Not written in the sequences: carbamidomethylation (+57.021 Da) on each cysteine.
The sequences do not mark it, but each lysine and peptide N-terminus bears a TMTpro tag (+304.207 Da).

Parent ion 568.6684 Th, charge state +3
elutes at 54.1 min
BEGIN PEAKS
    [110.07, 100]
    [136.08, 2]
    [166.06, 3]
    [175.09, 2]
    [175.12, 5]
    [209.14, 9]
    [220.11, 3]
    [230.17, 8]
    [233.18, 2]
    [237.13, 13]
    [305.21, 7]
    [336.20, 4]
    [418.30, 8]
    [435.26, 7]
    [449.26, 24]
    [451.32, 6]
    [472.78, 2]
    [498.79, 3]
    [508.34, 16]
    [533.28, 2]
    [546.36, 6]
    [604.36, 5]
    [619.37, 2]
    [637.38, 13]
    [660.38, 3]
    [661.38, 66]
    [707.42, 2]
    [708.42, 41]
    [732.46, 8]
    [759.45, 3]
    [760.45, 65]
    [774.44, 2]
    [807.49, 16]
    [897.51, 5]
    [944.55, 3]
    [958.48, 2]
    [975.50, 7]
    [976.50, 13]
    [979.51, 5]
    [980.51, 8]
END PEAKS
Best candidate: LQDVHVAEGK (0.99)
Mods: only the fixed ones
Error: -1.7 ppm
Share of listed intensity explained: 83%
Cleavages seen: 9 of 9
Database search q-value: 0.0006
Stretches of unproven order: none
Annotation:
BEGIN PEAKS
    [110.07, 100] [Imm-H]
    [136.08, 2] [unknown]
    [166.06, 3] [unknown]
    [175.09, 2] [unknown]
    [175.12, 5] [unknown]
    [209.14, 9] [VH-28 internal]
    [220.11, 3] [unknown]
    [230.17, 8] [unknown]
    [233.18, 2] [unknown]
    [237.13, 13] [VH internal]
    [305.21, 7] [cleaved tag]
    [336.20, 4] [VHV internal]
    [418.30, 8] [b1]
    [435.26, 7] [unknown]
    [449.26, 24] [b5^2+]
    [451.32, 6] [y1]
    [472.78, 2] [y6^2+]
    [498.79, 3] [b6^2+]
    [508.34, 16] [y2]
    [533.28, 2] [unknown]
    [546.36, 6] [b2]
    [604.36, 5] [unknown]
    [619.37, 2] [y3-18]
    [637.38, 13] [y3]
    [660.38, 3] [unknown]
    [661.38, 66] [b3]
    [707.42, 2] [unknown]
    [708.42, 41] [y4]
    [732.46, 8] [a4]
    [759.45, 3] [unknown]
    [760.45, 65] [b4]
    [774.44, 2] [unknown]
    [807.49, 16] [y5]
    [897.51, 5] [b5]
    [944.55, 3] [y6]
    [958.48, 2] [unknown]
    [975.50, 7] [unknown]
    [976.50, 13] [unknown]
    [979.51, 5] [unknown]
    [980.51, 8] [unknown]
END PEAKS

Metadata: Taxon: Homo sapiens. The digesting enzyme was trypsin. Instrument: Orbitrap Exploris 480; fragmentation: HCD.